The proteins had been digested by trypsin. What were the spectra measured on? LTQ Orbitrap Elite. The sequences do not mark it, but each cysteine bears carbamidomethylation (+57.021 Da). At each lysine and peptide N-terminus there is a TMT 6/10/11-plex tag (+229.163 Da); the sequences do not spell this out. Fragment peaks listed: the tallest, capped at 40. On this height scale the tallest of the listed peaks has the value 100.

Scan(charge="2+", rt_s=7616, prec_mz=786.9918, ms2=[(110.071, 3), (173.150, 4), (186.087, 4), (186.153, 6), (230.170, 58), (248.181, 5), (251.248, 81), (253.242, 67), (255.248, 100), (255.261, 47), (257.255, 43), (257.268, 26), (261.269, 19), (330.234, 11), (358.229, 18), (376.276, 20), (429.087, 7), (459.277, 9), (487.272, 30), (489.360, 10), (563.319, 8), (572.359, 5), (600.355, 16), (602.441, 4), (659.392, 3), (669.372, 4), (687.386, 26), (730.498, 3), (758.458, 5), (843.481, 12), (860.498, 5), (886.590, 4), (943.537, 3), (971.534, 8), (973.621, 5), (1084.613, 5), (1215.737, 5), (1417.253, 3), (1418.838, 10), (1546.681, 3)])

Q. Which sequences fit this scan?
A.
  QELSVGQLLK [secure, 99%]

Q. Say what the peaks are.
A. 376.28 is y1, 489.36 is y2, 602.44 is y3, 730.50 is y4, 886.59 is y6, 973.62 is y7, 1215.74 is y9, 358.23 is b1, 487.27 is b2, 600.36 is b3, 687.39 is b4, 843.48 is b6, 971.53 is b7, 1084.61 is b8, 669.37 is b4-H2O, 330.23 is a1, 459.28 is a2, 572.36 is a3, 659.39 is a4, 943.54 is a7, 230.17 is intact tag